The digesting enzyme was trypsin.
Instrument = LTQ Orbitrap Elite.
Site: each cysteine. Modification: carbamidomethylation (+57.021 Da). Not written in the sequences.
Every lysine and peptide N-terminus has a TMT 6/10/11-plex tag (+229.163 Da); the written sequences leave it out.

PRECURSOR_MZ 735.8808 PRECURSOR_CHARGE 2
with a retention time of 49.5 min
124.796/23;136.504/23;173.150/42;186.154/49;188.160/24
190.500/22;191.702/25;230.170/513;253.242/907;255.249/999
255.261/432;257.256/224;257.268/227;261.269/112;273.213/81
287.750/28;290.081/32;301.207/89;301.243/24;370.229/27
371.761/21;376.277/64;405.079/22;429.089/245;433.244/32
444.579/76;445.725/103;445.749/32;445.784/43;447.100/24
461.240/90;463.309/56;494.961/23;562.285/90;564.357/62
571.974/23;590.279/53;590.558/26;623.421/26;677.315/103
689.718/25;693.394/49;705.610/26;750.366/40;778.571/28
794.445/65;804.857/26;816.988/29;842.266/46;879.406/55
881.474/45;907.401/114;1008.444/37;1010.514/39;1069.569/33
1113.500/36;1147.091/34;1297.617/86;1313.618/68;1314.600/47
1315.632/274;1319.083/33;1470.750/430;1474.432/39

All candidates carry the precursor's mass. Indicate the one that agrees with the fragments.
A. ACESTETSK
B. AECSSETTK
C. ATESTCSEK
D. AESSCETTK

The peptide is ACESTETSK (A).

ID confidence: 0.99
Annotated peaks: [(230.170, "tag ion"), (273.213, "a1"), (301.207, "b1"), (376.277, "y1"), (433.244, "a2"), (461.240, "b2"), (463.309, "y2"), (562.285, "a3"), (564.357, "y3"), (590.279, "b3"), (677.315, "b4"), (693.394, "y4"), (794.445, "y5"), (879.406, "a6"), (881.474, "y6"), (907.401, "b6"), (1008.444, "b7"), (1010.514, "y7"), (1470.750, "precursor")]